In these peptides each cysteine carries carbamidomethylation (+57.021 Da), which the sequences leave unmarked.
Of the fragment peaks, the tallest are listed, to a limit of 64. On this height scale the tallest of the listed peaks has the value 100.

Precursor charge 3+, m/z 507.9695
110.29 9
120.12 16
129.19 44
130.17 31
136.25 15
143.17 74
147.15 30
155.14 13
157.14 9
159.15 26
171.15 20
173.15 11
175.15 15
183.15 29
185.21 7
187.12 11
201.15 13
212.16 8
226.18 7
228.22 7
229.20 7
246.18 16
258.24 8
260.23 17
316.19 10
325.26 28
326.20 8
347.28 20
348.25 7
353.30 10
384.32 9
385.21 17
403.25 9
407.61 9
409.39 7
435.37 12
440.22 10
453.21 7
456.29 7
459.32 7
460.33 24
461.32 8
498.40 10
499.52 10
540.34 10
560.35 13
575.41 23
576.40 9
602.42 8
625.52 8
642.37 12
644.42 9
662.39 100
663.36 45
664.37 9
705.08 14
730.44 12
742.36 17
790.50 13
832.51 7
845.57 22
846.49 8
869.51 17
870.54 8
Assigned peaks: y1 +K (147.15), y2 +I (260.23), y3 2+ +G (159.15), y6 +GHM (642.37), y9 +GGL (869.51), y9 2+ (435.37), b2 +KV (228.22), b3 2+ +G (143.17), b6 +VVG (540.34), y1-H2O (129.19), b4 or b9 2+ (384.32), imm. H (110.29), y9 M+1 (870.54)
Match: KVGVVGIGGLGHMGIK [very high, 99%]
Formula: C68H120N20O17S
Precursor error: +0.4 ppm
Cleavages seen: 8 of 15
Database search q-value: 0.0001
Source protein: Aldehyde reductase YahK (yahK, P75691)
Observed mass: 1520.887 Da

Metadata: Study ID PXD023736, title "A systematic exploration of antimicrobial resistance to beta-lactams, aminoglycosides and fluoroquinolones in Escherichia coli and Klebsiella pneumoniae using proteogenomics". The sample originates from Escherichia coli. Conditions of this sample: material: cell pellet; medium: Mueller-Hinton II broth; time: overnight culture. The proteins were cleaved with trypsin. Note that the data were acquired on Orbitrap Fusion Lumos with HCD fragmentation. Expect fragment mass errors of up to 0.5 m/z.